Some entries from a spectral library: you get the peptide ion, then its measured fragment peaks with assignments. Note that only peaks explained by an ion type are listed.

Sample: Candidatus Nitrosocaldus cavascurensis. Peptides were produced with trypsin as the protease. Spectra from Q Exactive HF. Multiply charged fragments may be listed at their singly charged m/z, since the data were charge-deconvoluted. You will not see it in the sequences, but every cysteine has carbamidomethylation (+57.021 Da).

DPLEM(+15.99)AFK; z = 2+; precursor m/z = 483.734
70.07 = 69 P immonium
84.04 = 5 E-H2O immonium
84.08 = 11 K-NH3 immonium
86.10 = 100 L/I immonium
88.04 = 10 a1+
120.08 = 19 F immonium
129.10 = 29 y1-H2O+
130.09 = 12 y1-NH3+
147.11 = 23 y1+
183.15 = 18 internal PL-CO
185.09 = 47 a2+
211.14 = 8 internal PL
213.09 = 23 b2+
276.17 = 4 y2-H2O+
294.18 = 10 y2+
326.17 = 7 b3+
330.11 = 7 internal EM(+15.99)A-H2O
348.12 = 6 internal EM(+15.99)A
365.22 = 9 y3+
448.25 = 7 y4-CH4SO+
512.25 = 14 y4+
577.30 = 21 y5-CH4SO+
623.28 = 10 y5-H2O+
641.30 = 44 y5+
690.38 = 25 y6-CH4SO+
754.38 = 37 y6+
787.43 = 19 y7-CH4SO+
851.43 = 45 y7+
Assignment confidence: 99%

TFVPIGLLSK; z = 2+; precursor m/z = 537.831
84.08 = 6 K-NH3 immonium
86.10 = 35 L/I immonium
120.08 = 20 F immonium
129.10 = 7 y1-H2O+
221.13 = 82 a2+
249.12 = 75 b2+
268.17 = 6 internal PIG
347.23 = 7 y3+
381.25 = 12 internal PIGL
494.33 = 5 internal PIGLL
517.33 = 13 y5+
630.42 = 7 y6+
727.47 = 100 y7+
826.54 = 17 y8+
Assignment confidence: 99%

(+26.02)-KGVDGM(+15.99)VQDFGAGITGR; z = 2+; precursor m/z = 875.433
155.12 = 6 b1+
175.12 = 3 y1+
212.14 = 1 b2+
232.14 = 3 y2+
283.21 = 2 a3+
311.21 = 3 b3+
333.19 = 3 y3+
409.21 = 1 b4-NH3+
426.23 = 14 b4+
483.26 = 1 b5+
503.29 = 2 y5+
566.29 = 3 b6-CH4SO+
630.29 = 1 b6+
631.35 = 5 y7+
778.42 = 15 y8+
893.45 = 6 y9+
908.45 = 3 b9-CH4SO+
972.44 = 2 b9+
973.45 = 2 b9+ iso1
1004.48 = 1 y10-NH3+
1021.51 = 9 y10+
1120.58 = 7 y11+
1203.61 = 2 y12-CH4SO+
1260.63 = 11 y13-CH4SO+
1324.63 = 8 y13+
1375.66 = 3 y14-CH4SO+
1439.65 = 1 y14+
1531.75 = 3 y16-CH4SO+
1595.75 = 2 y16+
1749.86 = 100 parent+
Assignment confidence: 85%

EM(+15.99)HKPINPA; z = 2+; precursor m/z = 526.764
84.04 = 6 E-H2O immonium
84.08 = 9 K-NH3 immonium
86.10 = 77 L/I immonium
110.07 = 15 H immonium
187.11 = 100 y2+
259.07 = 5 b2-H2O+
301.15 = 6 y3+
325.19 = 6 internal PIN
396.13 = 5 b3-H2O+
478.24 = 5 b4-CH4SO+
511.29 = 5 y5+
524.23 = 8 b4-H2O+
542.24 = 6 b4+
734.36 = 11 b6-H2O+
776.44 = 5 y7+
802.42 = 5 b7-CH4SO+
848.40 = 11 b7-H2O+
866.42 = 6 b7+
Assignment confidence: 99%